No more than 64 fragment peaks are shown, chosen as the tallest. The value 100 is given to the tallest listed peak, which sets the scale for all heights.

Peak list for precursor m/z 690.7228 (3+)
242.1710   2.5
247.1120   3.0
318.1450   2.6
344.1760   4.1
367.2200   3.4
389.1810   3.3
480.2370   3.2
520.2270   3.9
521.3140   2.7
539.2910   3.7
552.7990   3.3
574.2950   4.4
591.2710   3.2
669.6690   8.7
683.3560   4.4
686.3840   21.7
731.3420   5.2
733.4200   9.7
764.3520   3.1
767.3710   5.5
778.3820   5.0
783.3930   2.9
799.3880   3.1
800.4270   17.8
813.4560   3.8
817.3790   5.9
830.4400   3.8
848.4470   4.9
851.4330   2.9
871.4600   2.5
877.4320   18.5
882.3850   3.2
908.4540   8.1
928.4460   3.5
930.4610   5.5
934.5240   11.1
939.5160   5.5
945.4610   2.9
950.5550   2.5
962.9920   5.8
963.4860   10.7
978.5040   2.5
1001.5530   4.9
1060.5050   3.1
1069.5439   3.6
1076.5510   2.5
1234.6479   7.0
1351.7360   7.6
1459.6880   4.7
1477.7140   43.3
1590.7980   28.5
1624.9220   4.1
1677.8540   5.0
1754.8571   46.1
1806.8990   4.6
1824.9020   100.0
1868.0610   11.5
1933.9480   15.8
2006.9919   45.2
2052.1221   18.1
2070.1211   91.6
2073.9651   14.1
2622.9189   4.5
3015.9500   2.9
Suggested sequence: TTIEEDKIVLKNPDLSVR, 0.90
Calculated mass: 2069.1368 Da | Bonds covered: 7 of 17 | Protein: Actin-histidine N-methyltransferase (Setd3, Q91WC0) | Residues: 443-460 | Organism: Mus musculus | Observed mass: 2069.147 Da | Residues the ladder does not order: I3-E4, E5-K7, L10-K11, P13-R18
Fragment matches:
686.3840,y6
800.4270,y7
521.3140,y9 2+
813.4560,y14 2+
1868.0610,y16
934.5240,y16 2+
817.3790,b7
930.4610,b8
783.3930,y7-NH3
799.3880,b7-H2O
939.5160,b17-H2O 2+

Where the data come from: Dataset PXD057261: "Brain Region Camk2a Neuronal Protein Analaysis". The sample comes from Mus musculus. Experimental condition: extract: BONCAT-labelled protein enrichment (DBCO beads). Proteolytic enzyme: trypsin. Spectra were acquired on timsTOF Pro.